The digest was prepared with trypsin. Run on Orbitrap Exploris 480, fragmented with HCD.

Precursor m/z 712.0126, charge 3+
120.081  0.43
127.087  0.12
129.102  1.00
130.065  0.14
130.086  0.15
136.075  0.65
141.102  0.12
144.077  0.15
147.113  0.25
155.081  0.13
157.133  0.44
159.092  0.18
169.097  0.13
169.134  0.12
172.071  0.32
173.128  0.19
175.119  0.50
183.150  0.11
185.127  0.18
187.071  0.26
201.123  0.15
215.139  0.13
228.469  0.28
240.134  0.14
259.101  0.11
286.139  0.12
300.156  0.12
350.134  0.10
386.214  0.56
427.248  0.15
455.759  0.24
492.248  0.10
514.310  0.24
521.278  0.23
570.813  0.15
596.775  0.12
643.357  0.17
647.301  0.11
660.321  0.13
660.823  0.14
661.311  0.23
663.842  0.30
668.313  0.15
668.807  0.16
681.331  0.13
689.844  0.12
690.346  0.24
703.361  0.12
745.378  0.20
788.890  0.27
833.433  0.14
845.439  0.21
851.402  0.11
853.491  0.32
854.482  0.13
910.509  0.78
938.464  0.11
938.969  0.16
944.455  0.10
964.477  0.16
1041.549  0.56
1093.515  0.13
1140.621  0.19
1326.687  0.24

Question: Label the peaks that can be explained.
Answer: 127.087 int. GP-CO, 136.075 imm(Y), 144.077 a2, 155.081 int. GP, 172.071 b2, 173.128 int. LS-CO, 175.119 y1, 187.071 int. GE, 201.123 int. LS, 259.101 b3, 286.139 int. GEV, 300.156 int. GEL, 350.134 int. YGE, 386.214 y4, 427.248 y8²⁺, 455.759 y9²⁺, 514.310 y5, 521.278 y10²⁺, 570.813 y11²⁺, 643.357 y6, 663.842 y13²⁺, 745.378 y14²⁺, 788.890 y15²⁺, 845.439 y16²⁺, 853.491 y8, 910.509 y9, 938.464 y18²⁺, 938.969 y18²⁺ iso1, 1041.549 y10, 1140.621 y11, 1326.687 y13

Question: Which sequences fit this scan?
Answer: NGSGELSYGEVMGPLEKPGGR - 0.99

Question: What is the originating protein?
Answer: Sal-like protein 2 (SALL2, Q9Y467), residues 352 to 372.

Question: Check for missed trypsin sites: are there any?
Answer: No missed sites.

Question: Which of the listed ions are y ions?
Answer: y1, y4, y5, y6, y8, y9, y10, y11, y13, y14, y15, y16 and y18.

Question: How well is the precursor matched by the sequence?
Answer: theoretical_mz=712.0126; error=0.0 ppm.